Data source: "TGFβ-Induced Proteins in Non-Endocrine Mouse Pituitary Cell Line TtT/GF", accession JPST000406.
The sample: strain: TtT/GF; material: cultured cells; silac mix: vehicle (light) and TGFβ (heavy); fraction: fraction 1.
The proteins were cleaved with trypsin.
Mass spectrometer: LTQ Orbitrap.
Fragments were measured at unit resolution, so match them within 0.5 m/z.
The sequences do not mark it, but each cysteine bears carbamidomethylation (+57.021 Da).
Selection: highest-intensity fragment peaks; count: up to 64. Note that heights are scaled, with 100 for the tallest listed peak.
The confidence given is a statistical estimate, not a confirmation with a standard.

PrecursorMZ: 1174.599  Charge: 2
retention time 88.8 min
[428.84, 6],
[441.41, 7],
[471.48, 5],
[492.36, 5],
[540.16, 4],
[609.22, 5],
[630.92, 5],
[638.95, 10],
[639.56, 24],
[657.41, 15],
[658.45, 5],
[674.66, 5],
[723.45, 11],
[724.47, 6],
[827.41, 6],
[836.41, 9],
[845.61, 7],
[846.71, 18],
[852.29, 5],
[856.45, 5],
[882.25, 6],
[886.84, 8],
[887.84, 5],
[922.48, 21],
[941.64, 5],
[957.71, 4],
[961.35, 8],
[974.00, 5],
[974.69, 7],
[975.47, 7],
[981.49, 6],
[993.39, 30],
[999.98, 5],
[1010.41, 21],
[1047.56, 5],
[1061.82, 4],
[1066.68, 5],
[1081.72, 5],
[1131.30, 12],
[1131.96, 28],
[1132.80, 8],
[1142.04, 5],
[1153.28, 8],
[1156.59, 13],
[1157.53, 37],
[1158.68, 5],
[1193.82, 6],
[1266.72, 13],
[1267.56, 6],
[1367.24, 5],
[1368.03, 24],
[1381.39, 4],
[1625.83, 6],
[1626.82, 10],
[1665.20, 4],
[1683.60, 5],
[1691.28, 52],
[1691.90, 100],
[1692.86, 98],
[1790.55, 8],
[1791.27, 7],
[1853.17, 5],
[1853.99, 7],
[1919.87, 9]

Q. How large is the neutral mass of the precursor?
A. M = (m/z − 1.00728) × 2 = 2347.183 Da.

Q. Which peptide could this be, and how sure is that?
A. ETVVEVPQVTWEDIGGLEDVK[Label:13C(6)] 0.99

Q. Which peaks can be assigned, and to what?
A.
609.22,y5
723.45,y7
836.41,y8
1266.72,y11
1691.90,y15
846.71,y15++
1919.87,y17
1010.41,y18++
657.41,b6
981.49,b9
1625.83,b14
1853.17,b17
540.16,b5-H2O
639.56,b6-H2O
658.45,b6 13C
724.47,y7 13C
1267.56,y11 13C
1692.86,y15 13C
1853.99,b17 13C

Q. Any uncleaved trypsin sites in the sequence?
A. No site was missed.

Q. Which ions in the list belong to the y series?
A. y5, y7, y8, y11, y15, y17 and y18.